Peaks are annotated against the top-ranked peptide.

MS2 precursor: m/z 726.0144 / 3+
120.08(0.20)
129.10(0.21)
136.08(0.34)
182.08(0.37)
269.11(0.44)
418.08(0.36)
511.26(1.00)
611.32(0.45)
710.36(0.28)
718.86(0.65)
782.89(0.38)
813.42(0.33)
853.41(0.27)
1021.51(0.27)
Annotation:
y1: 182.08
y2: 269.11
b7: 813.42
b9: 1021.51
b9++: 511.26
b11++: 611.32
b13++: 718.86
b14++: 782.89
b13-NH3++: 710.36
b16-NH3++: 853.41
imm Y: 136.08
Rank 1: RLLEGEDAHLSSQQASGQSY
Certainty: fairly confident
Formula: C90H142N28O35; Calculated monoisotopic mass: 2175.0192 Da; Error: +1.0 ppm; Share of listed intensity explained: 86%; Cleavages seen: 7 of 19; Neutral mass: 2175.021 Da; Order not fixed by the main ion series: R1-D7, A8-H9, L10-S11, S12-Q13, A15-Q18

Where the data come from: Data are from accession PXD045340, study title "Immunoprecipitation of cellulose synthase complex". The biological source of the sample is Arabidopsis thaliana. Experimental condition: material: seedlings; genotype: expressing LTi6b-GFP; treatment: control bait LTi6b-GFP; time: 10 days old; extract: GFP-Trap immunoprecipitation, on-bead trypsin digest. Protein cleavage by trypsin. For these measurements the instrument was Q Exactive and fragmentation was done by HCD.